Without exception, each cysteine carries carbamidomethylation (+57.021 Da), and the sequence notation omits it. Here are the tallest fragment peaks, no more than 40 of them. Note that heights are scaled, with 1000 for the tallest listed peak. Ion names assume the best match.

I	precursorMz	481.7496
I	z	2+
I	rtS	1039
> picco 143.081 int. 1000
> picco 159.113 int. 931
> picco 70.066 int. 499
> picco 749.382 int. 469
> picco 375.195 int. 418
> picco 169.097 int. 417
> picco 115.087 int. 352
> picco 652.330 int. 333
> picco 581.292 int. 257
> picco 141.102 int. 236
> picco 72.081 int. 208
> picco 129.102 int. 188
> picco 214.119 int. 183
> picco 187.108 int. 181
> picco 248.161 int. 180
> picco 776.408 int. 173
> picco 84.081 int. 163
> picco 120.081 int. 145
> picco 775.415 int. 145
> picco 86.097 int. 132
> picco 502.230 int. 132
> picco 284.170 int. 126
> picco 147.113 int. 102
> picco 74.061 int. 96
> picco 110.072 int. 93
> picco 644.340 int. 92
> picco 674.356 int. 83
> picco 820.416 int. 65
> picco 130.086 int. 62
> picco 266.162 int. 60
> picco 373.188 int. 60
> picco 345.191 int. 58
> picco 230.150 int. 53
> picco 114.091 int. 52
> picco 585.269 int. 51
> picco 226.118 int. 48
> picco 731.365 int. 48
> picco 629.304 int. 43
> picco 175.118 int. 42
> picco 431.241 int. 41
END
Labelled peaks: [(147.113, "y1"), (248.161, "y2"), (581.292, "y5"), (652.330, "y6"), (749.382, "y7"), (375.195, "y7++"), (820.416, "y8"), (143.081, "b2"), (214.119, "b3"), (129.102, "y1-H2O"), (130.086, "y1-NH3"), (230.150, "y2-H2O"), (731.365, "y7-H2O"), (115.087, "a2"), (141.102, "AP-CO internal"), (169.097, "AP internal"), (226.118, "PAG internal"), (373.188, "PAGF internal"), (502.230, "PAGFE internal"), (70.066, "imm P"), (74.061, "imm T"), (84.081, "imm K-NH3"), (120.081, "imm F")]
Sequence: AAAPAGFETK
Chance of being right: 0.99
PTMs: none
Calculated mass: 961.4869 Da
Explained intensity: 69%
Bond coverage: 6 of 9
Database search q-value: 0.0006
Protein match: Pyruvate:ferredoxin oxidoreductase (nifJ, E6MEU9)
Position in protein: 722-731
Residues whose order the peaks leave open: G6-E8

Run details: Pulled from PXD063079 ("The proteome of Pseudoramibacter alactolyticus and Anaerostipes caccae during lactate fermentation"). Species in the dataset: Anaerostipes caccae and Pseudoramibacter alactolyticus. Sample conditions: material: cells; time: mid-exponential phase. Proteins were proteolysed with trypsin. The mass spectrometer used was Q Exactive, with HCD as the fragmentation method.